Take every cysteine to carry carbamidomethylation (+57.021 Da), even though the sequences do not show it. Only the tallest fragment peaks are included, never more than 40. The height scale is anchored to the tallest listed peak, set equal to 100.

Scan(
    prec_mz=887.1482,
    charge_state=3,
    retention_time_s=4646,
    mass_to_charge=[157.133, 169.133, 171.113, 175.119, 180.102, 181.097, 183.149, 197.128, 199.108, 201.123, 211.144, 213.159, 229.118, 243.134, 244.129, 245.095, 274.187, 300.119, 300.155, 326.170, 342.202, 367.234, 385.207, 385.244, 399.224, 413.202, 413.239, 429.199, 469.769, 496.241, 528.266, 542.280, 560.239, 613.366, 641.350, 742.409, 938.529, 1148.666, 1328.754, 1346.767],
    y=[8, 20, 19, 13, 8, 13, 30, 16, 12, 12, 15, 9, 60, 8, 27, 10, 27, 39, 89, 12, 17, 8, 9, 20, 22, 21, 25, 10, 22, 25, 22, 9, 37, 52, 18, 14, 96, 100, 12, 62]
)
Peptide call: LDAIVELPSDLM[Oxidation]PTPLPVEPLEVR, high
Elemental formula: C120H199N27O38S
Precursor mass error: +1.4 ppm
Observed mass: 2658.423 Da
Cleavage: one end was not made by the enzyme
Order not fixed by the main ion series: L1-D2, V5-E6, L7-M12, P13-T14, P15-L16, P17-V18, P20-E22
Assigned peaks: int PV-28 at 169.133, int PT-28 at 171.113, y1 at 175.119, int PT-18 at 181.097, int LP-28 at 183.149, int PV at 197.128, int PT at 199.108, a2 at 201.123, int LP at 211.144, int IV at 213.159, b2 at 229.118, int EL at 243.134, int M[Oxidation]P at 245.095, y2 at 274.187, int PSD at 300.119, b3 at 300.155, int PVE at 326.170, int IVE at 342.202, a4 at 385.244, int DAIV at 399.224, int LPSD at 413.202, b4 at 413.239, y8^2 at 469.769, int PSDLM[Oxidation] at 560.239, y5 at 613.366, b6 at 641.350, y6 at 742.409, y10 at 1148.666, y12-18 at 1328.754, y12 at 1346.767

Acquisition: The sample comes from Synechococcus elongatus PCC 7942 = FACHB-805. Experimental condition: strain: PCC 7942; material: isolated thylakoid membranes; genotype: wild type; medium: BG11; treatment: growth light (40 µmol photons m-2 s-1); time: 14 days. Enzyme used for proteolysis: trypsin. The experiment used Q Exactive as its mass spectrometer.